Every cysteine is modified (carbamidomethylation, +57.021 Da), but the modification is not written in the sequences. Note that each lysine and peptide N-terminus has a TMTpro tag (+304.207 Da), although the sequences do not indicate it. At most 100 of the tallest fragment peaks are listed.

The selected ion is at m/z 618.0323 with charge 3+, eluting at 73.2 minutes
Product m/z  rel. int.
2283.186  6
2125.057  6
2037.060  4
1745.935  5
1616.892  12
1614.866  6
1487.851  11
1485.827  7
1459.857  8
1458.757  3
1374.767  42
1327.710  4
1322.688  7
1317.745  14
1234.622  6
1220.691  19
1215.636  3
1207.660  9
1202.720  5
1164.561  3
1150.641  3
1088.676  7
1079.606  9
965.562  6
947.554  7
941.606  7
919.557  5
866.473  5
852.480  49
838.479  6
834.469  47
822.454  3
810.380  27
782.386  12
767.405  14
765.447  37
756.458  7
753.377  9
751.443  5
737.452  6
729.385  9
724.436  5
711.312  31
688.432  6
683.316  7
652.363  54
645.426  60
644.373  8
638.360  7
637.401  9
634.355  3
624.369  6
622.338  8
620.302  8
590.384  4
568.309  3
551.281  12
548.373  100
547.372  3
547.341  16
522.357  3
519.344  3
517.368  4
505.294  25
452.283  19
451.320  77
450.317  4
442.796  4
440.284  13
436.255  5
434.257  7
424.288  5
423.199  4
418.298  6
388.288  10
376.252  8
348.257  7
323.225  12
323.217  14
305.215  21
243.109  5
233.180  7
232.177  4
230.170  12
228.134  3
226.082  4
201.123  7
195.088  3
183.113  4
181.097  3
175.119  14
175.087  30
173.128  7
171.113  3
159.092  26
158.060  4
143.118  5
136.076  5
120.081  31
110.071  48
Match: AEFLSLNQPPK (99%)
Modified residues: only the fixed ones
Formula: C73[13C]14H140N16[15N]4O23
Calculated mass: 1851.0751 Da
Precursor error: -0.0 ppm
Bonds covered: 10 of 10
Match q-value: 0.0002
Order not fixed by the main ion series: none
Peaks accounted for: 548.373: y2, 451.320: y1, 645.426: y3, 652.363: b3, 852.480: b5, 834.469: b5-H2O, 765.447: b4, 120.081: imm F, 505.294: b2, 305.215: tag ion, 323.217: y3++, 1079.606: b7, 1207.660: b8, 376.252: b1, 348.257: a1, 947.554: b6-H2O, 173.128: internal LS-CO, 201.123: internal LS, 756.458: y4-NH3, 624.369: a3, 965.562: b6, 737.452: a4, 243.109: internal NQ, 183.113: internal LS-H2O, 228.134: internal LN, 634.355: b3-H2O

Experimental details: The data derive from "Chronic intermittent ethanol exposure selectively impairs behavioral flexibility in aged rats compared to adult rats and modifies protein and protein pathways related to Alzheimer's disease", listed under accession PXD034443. Sample organism: Rattus norvegicus. Sample details: material: hippocampus; time: aged (70 weeks old at start); tmt mix: ethanol gavage and water gavage rats; fraction: 11. The protease used was trypsin. The mass spectrometer used for acquisition was Q Exactive HF.